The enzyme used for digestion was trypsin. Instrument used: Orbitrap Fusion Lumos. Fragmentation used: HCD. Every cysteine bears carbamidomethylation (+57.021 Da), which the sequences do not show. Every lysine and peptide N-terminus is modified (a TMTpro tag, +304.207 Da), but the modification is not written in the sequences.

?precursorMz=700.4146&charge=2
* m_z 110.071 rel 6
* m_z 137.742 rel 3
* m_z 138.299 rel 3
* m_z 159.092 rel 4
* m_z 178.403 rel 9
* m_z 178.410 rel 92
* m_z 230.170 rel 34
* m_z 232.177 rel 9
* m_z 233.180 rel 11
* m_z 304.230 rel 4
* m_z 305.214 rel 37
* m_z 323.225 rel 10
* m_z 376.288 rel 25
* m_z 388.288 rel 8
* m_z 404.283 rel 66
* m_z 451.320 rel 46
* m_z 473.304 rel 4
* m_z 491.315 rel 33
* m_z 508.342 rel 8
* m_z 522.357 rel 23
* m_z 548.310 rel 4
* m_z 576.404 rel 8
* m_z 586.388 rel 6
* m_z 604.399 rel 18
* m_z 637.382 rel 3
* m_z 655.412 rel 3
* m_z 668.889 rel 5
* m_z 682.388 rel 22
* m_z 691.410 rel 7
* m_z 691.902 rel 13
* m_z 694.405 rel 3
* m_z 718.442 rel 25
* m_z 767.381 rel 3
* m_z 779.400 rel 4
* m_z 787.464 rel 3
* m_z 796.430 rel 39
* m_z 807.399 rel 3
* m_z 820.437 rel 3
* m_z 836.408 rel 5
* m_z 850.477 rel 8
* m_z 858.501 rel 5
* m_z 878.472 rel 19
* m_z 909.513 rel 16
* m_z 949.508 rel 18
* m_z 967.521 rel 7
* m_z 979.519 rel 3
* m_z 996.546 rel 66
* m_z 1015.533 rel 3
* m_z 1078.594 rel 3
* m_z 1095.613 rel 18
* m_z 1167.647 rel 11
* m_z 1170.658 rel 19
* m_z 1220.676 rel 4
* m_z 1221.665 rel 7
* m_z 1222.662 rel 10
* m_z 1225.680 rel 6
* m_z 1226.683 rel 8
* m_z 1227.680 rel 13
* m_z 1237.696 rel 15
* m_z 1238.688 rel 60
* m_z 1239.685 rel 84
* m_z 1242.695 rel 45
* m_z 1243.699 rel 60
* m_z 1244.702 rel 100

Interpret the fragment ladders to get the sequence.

The precursor at m/z 700.4146 with charge 2+ has a neutral mass of 1398.815 Da.

The y-ion series, read from the C-terminus, with a start of 19.018 (water plus a proton):
y1 451.320: +432.302 = K(+304.21)
y2 522.357: +71.037 = A
y3 682.388: +160.031 = C(+57.02)
y4 796.430: +114.042 = N
y5 909.513: +113.083 = L/I
y6 996.546: +87.033 = S
Final y -> MH+: 403.28 = V with the terminal +304.21

For the b series, read from the N-terminus and start from a proton (1.007):
b1 404.283: +403.276 = V with the terminal +304.21
b2 491.315: +87.032 = S
b3 604.399: +113.084 = L/I
b4 718.442: +114.043 = N
b5 878.472: +160.030 = C(+57.02)
b6 949.508: +71.036 = A
Last b -> MH+ - H2O (whole peptide): 432.30 = K(+304.21)

So the match is VSINCAK, and its mass works out to 1398.815 Da. The ladders do not distinguish L from I.

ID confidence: confident
Explained peaks:
451.32  y1 +K
522.36  y2 +A
682.39  y3 +C
796.43  y4 +N
909.51  y5 +I
996.55  y6 +S
404.28  b1 +V
491.32  b2 +S
604.40  b3 +I
718.44  b4 +N
878.47  b5 +C
949.51  b6 +A
779.40  y4-NH3
979.52  y6-NH3
473.30  b2-H2O
586.39  b3-H2O
376.29  a1
576.40  a3
850.48  a5
691.41  p-H2O²⁺
691.90  p-NH3²⁺
305.21  tag ion